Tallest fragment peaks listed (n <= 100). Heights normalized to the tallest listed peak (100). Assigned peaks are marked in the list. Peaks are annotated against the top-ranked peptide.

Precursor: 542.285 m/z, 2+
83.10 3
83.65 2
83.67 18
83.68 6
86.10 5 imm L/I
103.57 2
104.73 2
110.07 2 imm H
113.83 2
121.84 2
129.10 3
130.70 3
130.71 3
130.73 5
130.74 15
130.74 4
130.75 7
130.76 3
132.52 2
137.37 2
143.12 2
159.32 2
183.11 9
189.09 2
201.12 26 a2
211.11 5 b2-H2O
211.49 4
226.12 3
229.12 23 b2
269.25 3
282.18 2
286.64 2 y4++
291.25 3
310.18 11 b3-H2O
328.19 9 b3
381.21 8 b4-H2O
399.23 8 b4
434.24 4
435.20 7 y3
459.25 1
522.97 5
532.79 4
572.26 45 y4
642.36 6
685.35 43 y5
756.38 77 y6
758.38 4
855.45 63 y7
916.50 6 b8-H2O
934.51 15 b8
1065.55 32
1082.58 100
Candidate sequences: {"EVVAIHREM": 0.99}
Molecular formula: C46H78N14O14S; Calculated mass: 1082.5543 Da; Explained intensity: 57%; Bond coverage: 6 of 8; From protein: Tyrosine-protein kinase Fes/Fps (FES, P07332); Taxon: Homo sapiens; Precursor neutral mass: 1082.555 Da

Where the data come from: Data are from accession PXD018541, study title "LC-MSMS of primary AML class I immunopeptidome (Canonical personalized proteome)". Taxonomy: Homo sapiens. Experimental condition: material: xenograft tumor from NSG mouse; clinical group: acute myeloid leukemia; extract: MHC class I peptides. Digestion: none; peptides measured without protease treatment. Instrument = Q Exactive HF.